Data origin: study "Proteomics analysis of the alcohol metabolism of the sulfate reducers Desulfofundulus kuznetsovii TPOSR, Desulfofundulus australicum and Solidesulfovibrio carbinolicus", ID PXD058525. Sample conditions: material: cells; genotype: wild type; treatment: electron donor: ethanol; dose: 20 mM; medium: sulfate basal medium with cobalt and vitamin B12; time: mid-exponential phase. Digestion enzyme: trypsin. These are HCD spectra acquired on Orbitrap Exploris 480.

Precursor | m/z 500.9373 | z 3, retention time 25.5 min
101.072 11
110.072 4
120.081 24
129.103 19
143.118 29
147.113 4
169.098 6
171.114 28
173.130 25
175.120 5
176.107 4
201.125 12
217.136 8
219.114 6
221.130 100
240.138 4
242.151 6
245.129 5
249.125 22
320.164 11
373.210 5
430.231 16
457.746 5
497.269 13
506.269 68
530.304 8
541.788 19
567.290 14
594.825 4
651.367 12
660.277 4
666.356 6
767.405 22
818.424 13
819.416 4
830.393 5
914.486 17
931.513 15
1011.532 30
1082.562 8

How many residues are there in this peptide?
A total of 14 residues.

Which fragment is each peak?
110.072 → imm H
120.081 → imm F
129.103 → y1-H2O
143.118 → int AV-CO
147.113 → y1
169.098 → int AP
171.114 → int AV
173.130 → int TV-CO
201.125 → int TV
217.136 → int PF-CO
219.114 → int FA
221.130 → a2
242.151 → int AVA
245.129 → int PF
249.125 → b2
320.164 → b3
373.210 → y3
430.231 → y4
457.746 → y8^2
497.269 → y9-H2O^2
506.269 → y9^2
541.788 → y10^2
567.290 → y5
666.356 → y6
767.405 → y7
914.486 → y8
1011.532 → y9
1082.562 → y10

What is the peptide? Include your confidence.
TFAVAPFTVHGPEK - confident, 99%